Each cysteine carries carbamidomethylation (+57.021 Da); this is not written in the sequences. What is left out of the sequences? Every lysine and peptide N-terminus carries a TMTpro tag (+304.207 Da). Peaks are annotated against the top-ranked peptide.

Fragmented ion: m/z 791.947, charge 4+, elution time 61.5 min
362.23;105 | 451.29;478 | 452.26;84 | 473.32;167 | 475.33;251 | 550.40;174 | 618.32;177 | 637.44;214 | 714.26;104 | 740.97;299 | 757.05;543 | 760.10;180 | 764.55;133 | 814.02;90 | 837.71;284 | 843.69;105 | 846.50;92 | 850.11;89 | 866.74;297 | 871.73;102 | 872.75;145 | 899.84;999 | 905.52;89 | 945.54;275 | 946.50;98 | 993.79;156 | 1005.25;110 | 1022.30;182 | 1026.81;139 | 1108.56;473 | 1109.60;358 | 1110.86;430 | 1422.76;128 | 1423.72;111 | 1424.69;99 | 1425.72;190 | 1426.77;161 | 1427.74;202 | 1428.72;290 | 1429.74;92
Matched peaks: 451.29: y1; 550.40: y2; 637.44: y3; 1026.81: y14²⁺; 1110.86: y16²⁺; 740.97: y16³⁺; 850.11: y19³⁺; 618.32: b3; 846.50: b5; 945.54: b6; 473.32: b6²⁺; 871.73: b11²⁺; 993.79: b13²⁺; 1022.30: b14²⁺; 452.26: y1 13C; 946.50: b6 13C
Plausible peptides:
  NQAPMVPAPVKDEGPMVSASVK (prob. 90%)
Mods: only the fixed ones | Calculated monoisotopic mass: 3163.7555 Da | Share of listed intensity explained: 36% | Bonds covered: 10 of 21 | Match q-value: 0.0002 | Observed mass: 3163.759 Da | Residues the ladder does not order: N1-A3, P4-M5, P7-A8, P9-K11, D12-E13, P15-A19

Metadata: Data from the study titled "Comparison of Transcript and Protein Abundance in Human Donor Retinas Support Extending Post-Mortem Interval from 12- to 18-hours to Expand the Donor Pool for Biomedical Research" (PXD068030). The sample analysed here came from Homo sapiens. Sample details: material: retina (macular punch inferior to fovea); mixed in multiplex: post-mortem interval 12 h and 18 h, 7 donors; fraction: high pH fraction 29% acetonitrile. Cleaved with trypsin. Acquisition details: instrument Orbitrap Eclipse, fragmentation CID. Low-resolution MS/MS; allow 0.5 m/z on fragment masses.